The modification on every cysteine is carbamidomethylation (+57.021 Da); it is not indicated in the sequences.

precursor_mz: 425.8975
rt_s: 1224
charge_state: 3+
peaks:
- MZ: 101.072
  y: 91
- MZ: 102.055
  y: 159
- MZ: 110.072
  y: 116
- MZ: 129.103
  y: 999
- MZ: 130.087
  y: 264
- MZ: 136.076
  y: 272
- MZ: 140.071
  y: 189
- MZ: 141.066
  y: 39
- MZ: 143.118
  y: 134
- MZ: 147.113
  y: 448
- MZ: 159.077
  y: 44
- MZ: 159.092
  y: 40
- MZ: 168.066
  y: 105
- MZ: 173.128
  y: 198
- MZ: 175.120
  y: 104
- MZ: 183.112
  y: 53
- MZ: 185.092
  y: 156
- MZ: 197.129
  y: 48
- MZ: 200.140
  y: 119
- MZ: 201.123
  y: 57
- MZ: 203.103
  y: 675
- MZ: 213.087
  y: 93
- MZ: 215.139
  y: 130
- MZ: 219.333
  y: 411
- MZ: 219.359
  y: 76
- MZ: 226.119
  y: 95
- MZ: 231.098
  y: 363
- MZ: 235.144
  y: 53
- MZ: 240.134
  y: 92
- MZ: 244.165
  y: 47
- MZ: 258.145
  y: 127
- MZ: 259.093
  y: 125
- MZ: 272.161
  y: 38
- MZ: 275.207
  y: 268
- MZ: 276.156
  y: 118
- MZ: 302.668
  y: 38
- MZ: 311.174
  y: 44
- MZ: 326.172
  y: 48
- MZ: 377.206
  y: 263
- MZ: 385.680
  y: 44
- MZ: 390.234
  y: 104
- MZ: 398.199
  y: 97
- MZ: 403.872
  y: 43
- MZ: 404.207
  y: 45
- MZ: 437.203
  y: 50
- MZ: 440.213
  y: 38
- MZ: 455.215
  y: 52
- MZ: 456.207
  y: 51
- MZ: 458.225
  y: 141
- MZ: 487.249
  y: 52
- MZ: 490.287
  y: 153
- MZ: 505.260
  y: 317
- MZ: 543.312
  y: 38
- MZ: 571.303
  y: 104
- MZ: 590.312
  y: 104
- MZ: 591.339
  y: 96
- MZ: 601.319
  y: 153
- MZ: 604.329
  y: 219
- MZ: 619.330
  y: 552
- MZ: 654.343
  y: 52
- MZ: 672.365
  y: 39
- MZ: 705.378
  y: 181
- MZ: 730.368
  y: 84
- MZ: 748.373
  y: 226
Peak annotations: 147.113 (y1); 275.207 (y2); 390.234 (y3); 505.260 (y4); 604.329 (y5); 302.668 (y5^2+); 705.378 (y6); 200.140 (b2); 458.225 (b4); 571.303 (b5); 129.103 (y1-18); 130.087 (y1-17); 487.249 (y4-18); 183.112 (b2-17); 311.174 (b3-18); 440.213 (b4-18); 654.343 (b6-18); 377.206 (b7-18^2+); 543.312 (a5); 102.055 (Imm-E)
First choice: AKEEITVDDKK
Estimated probability: 99%
Error: -0.9 ppm; Cleavages seen: 8 of 10; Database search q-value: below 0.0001; Observed mass: 1274.671 Da; Residues whose order the peaks leave open: A1-K2

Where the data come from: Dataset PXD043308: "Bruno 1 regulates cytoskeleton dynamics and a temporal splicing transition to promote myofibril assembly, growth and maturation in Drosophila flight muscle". Taxonomy: Drosophila melanogaster. Experimental condition: material: flight muscle. Digestion protease: trypsin. Spectra were recorded on Q Exactive HF using HCD fragmentation.